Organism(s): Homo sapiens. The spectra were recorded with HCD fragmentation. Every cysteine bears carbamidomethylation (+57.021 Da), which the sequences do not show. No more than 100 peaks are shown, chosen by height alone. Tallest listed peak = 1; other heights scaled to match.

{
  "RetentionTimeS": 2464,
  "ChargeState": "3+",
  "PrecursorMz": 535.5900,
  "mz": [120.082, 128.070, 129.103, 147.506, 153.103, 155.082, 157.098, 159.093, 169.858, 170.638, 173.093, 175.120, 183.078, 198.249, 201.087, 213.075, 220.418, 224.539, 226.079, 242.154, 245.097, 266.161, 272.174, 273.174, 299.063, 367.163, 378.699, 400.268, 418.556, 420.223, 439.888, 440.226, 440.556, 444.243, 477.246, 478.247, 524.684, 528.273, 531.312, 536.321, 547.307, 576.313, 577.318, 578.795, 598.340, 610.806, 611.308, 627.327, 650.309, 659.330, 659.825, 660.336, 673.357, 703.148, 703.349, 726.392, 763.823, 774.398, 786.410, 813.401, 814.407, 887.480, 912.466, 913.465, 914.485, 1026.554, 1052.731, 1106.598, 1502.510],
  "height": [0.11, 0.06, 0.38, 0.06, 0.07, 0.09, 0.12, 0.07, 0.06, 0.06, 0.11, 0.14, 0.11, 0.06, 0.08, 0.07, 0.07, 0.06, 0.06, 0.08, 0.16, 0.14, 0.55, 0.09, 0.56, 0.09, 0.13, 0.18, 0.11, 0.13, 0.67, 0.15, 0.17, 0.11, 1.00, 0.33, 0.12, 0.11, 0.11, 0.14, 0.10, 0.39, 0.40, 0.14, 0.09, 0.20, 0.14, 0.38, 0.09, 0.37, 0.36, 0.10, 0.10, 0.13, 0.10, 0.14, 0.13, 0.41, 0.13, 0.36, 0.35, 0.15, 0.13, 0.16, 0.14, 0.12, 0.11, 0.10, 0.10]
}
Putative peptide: EASPM[+15.9949]WLQDMKPR
Confidence in the match: fairly confident
Mods: oxidation on M5 | Calculated mass: 1603.7487 Da | Protein match: V-set and transmembrane domain-containing protein 2A (VSTM2A, Q8TAG5) | Position in protein: 161-173 | Organism: Homo sapiens | Observed mass: 1603.748 Da | Order not shown by the fragments: E1-A2, M5-W6, Q8-D9
Assigned peaks:
175.120 → y1
272.174 → y2
400.268 → y3
531.312 → y4
266.161 → y4++
774.398 → y6
887.480 → y7
444.243 → y7++
610.806 → y9++
659.330 → y10++
439.888 → y10+++
201.087 → b2
378.699 → y6-H2O++
528.273 → y8-H2O++
627.327 → y10-CH4SO++
183.078 → b2-H2O
367.163 → b4-H2O
173.093 → a2
159.093 → immonium W
273.174 → y2 13C
440.226 → y10+++ 13C
611.308 → y9++ 13C